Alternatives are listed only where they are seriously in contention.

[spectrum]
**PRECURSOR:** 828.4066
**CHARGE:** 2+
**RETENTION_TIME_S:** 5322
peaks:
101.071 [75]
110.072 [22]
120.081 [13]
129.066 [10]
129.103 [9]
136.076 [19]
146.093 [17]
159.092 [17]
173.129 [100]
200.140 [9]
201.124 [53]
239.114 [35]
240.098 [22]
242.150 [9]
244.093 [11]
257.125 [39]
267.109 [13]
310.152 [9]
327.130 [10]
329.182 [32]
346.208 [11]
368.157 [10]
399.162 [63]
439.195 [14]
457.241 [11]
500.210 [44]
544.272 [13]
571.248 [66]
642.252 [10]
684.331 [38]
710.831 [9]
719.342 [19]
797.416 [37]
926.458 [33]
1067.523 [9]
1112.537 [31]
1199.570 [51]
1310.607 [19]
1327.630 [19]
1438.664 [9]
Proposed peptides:
1. SLQQSWELLATHEN (0.99)
Modifications: none; Chemical formula: C72H110N20O25; Calculated monoisotopic mass: 1654.7951 Da; Intensity explained: 86%; Backbone bonds with an ion: 10 of 13; Species: Homo sapiens; Order not fixed by the main ion series: S1-L2, H12-N14
Identified fragments: 101.07 (immonium Q), 110.07 (immonium H), 159.09 (immonium W), 173.13 (a_2), 201.12 (b_2), 239.11 (internal TH), 242.15 (internal LQ), 244.09 (y_2-H2O), 257.13 (internal QQ), 267.11 (internal HE), 310.15 (internal ATH), 329.18 (b_3), 368.16 (internal THE), 399.16 (y_3), 439.20 (internal ATHE), 457.24 (b_4), 500.21 (y_4), 544.27 (b_5), 571.25 (y_5), 684.33 (y_6), 719.34 (y_12-H2O^2), 797.42 (y_7), 926.46 (y_8), 1112.54 (y_9), 1199.57 (y_10), 1310.61 (y_11-NH3), 1327.63 (y_11), 1438.66 (y_12-NH3)

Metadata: The sample is from Homo sapiens. Experimental condition: material: saliva; clinical group: healthy; fraction: 1. Fragmentation was carried out by HCD.